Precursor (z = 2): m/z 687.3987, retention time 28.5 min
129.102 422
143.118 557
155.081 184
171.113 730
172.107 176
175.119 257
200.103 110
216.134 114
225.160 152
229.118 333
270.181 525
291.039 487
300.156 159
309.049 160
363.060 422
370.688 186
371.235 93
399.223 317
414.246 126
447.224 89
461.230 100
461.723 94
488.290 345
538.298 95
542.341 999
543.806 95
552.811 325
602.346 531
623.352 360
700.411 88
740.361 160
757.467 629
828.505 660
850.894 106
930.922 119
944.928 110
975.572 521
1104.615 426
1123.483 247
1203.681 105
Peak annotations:
542.341 → y5
171.113 → b2
828.505 → y8
757.467 → y7
143.118 → a2
602.346 → y11++
270.181 → b3
975.572 → y9
1104.615 → y10
129.102 → y1-H2O
488.290 → y9++
229.118 → int. VE
552.811 → y10++
399.223 → b4
216.134 → int. SK
1203.681 → y11
543.806 → y10-H2O++
447.224 → int. VEFA
Peptide call: GIVEFASKPAARK (confidence 99%)
Mods: none
Formula: C62H104N18O17
Monoisotopic mass: 1372.7827 Da
Error: +0.1 ppm
Matched intensity: 66%
Cleavages seen: 6 of 12
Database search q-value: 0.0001
Protein's organism: Mus musculus
Observed mass: 1372.783 Da
Residues whose order the peaks leave open: G1-I2, S7-K8, P9-K13

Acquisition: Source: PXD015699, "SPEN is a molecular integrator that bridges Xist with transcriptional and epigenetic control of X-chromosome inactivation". Organism of origin: Mus musculus. Nuclear extracts from 50 million cells, sonication and Benzonase digestion, overnight GFP-trap magnetic agarose immunoprecipitation, five washes. Recorded for this sample: material: nuclear extract; extract: GFP-trap immunoprecipitate. The protease used was trypsin. Fragmentation by HCD; spectra measured on Q Exactive HF-X.